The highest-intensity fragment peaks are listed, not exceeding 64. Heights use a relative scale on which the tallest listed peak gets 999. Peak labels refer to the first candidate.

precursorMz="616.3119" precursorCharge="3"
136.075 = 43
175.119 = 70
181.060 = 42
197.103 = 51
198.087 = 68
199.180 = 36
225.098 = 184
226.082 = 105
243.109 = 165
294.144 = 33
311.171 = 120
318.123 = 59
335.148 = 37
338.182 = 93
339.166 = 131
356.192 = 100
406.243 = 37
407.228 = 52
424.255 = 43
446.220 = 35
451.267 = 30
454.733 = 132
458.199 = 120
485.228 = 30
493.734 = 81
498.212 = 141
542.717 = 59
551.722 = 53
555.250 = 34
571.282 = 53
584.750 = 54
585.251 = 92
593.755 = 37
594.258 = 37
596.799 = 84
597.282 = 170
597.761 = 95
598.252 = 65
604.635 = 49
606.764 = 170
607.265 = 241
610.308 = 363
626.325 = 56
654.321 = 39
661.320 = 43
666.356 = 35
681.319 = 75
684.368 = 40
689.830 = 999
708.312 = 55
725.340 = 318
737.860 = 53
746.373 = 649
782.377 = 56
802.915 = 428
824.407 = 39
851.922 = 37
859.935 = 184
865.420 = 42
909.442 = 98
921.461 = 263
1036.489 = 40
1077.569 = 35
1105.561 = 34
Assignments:
  175.12 y1
  335.15 y2
  498.21 y3
  597.28 y4
  725.34 y5
  824.41 y6
  921.46 y7
  1036.49 y8
  596.80 y9++
  661.32 y10++
  689.83 y11++
  746.37 y12++
  802.92 y13++
  859.94 y14++
  243.11 b2
  356.19 b3
  318.12 y2-NH3
  708.31 y5-NH3
  681.32 y11-NH3++
  737.86 y12-NH3++
  225.10 b2-H2O
  226.08 b2-NH3
  338.18 b3-H2O
  339.17 b3-NH3
  451.27 b4-H2O
  909.44 b8-NH3
  454.73 b8-H2O++
  1105.56 b10-NH3
  666.36 b12-H2O++
  610.31 precursor-H2O+++
  424.26 PVQV internal
  458.20 GERD internal
  136.08 Imm-Y
Sequence: QNLIGERDPVQVYC(cam)R
P(correct): 99%
Modifications: carbamidomethylation on C14
Formula: C78H127N25O25S
Bond coverage: 14 of 14
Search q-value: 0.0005
Order not fixed by the main ion series: none

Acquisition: Digest: trypsin. Analysis was carried out on Orbitrap Fusion.